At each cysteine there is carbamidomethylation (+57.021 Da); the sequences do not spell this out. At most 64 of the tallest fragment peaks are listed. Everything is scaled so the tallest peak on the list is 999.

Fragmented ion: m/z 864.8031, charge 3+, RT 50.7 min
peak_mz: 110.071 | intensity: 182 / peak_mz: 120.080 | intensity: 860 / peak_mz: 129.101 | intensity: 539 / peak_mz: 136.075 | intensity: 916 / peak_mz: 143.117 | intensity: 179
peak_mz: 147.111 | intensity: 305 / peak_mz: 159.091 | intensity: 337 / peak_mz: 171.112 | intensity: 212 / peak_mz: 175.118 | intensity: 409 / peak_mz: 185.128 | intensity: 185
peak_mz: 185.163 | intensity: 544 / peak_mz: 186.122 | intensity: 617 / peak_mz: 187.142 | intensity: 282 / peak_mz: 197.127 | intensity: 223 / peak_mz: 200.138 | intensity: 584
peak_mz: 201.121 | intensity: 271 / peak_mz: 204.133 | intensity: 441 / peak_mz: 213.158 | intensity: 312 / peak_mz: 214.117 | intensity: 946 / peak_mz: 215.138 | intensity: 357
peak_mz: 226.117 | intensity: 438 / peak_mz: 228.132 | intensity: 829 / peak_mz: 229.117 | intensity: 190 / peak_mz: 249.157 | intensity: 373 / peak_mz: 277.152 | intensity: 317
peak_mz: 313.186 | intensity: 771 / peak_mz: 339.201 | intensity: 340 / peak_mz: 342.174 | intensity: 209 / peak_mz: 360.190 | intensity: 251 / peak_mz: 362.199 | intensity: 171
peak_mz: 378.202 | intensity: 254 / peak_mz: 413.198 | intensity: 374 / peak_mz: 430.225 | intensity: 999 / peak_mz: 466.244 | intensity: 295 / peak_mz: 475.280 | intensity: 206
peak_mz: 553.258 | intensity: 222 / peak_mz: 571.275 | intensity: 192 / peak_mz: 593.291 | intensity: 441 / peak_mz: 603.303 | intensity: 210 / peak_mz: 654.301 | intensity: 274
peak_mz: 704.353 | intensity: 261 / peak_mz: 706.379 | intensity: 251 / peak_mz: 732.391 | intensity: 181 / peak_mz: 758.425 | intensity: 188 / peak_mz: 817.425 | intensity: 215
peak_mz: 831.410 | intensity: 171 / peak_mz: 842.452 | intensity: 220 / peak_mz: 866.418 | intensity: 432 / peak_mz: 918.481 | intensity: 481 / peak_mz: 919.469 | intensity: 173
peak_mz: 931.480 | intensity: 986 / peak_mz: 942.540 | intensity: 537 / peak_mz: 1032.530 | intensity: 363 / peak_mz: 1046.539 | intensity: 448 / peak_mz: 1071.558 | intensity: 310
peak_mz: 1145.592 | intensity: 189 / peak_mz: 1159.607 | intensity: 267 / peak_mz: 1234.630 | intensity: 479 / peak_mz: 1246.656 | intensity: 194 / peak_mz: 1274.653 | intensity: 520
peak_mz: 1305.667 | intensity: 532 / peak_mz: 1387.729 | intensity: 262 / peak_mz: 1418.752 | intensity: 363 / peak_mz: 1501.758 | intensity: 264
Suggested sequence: IYTLTLAPSLDSATITPQIYPEGK (0.90)
Modifications: none
Molecular formula: C119H190N26O38
Precursor mass error: +5.4 ppm
Cleavages seen: 10 of 23
Observed mass: 2591.387 Da
Peak assignments:
* 147.111 = y1 +K
* 204.133 = y2 +G
* 430.225 = y4 +PE
* 593.291 = y5 +Y
* 706.379 = y6 +I
* 931.480 = y8 +PQ
* 466.244 = y8^2+
* 1032.530 = y9 +T
* 1246.656 = y11 +TI
* 277.152 = b2 +IY
* 378.202 = b3 +T
* 129.101 = y1-H2O
* 186.122 = y2-H2O
* 413.198 = y4-NH3
* 1501.758 = y14-H2O
* 360.190 = b3-H2O
* 249.157 = a2
* 339.201 = int PQI
* 136.075 = imm Y

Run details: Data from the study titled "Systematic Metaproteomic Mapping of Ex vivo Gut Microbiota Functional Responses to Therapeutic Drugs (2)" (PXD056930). Enzyme: trypsin. Fragmentation by HCD; spectra measured on Orbitrap Exploris 480.